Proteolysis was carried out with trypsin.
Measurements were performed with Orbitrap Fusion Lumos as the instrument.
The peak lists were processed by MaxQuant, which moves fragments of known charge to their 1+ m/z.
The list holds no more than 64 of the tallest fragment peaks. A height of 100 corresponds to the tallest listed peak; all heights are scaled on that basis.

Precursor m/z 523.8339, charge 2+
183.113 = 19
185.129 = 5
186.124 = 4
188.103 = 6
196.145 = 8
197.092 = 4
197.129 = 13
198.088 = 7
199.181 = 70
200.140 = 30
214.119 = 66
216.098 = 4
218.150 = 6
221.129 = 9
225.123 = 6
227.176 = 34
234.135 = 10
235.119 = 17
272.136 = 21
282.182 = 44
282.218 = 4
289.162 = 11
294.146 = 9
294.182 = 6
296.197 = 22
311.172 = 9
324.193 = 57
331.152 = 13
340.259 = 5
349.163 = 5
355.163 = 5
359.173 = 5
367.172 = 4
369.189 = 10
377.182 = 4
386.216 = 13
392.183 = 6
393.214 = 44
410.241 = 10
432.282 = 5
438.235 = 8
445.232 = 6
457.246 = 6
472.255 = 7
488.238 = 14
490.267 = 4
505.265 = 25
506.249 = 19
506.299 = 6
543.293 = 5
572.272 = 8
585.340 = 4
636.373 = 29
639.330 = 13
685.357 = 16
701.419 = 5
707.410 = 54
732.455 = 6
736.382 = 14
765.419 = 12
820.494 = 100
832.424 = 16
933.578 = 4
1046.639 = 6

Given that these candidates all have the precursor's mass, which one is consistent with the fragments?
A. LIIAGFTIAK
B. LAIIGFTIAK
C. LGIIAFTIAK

A.

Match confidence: near certain
Peak assignments: [(199.181, "a2"), (200.140, "y2-H2O"), (218.150, "y2"), (227.176, "b2"), (340.259, "b3"), (377.182, "internal AGFT"), (432.282, "y4"), (636.373, "y6"), (707.410, "y7"), (820.494, "y8"), (933.578, "y9")]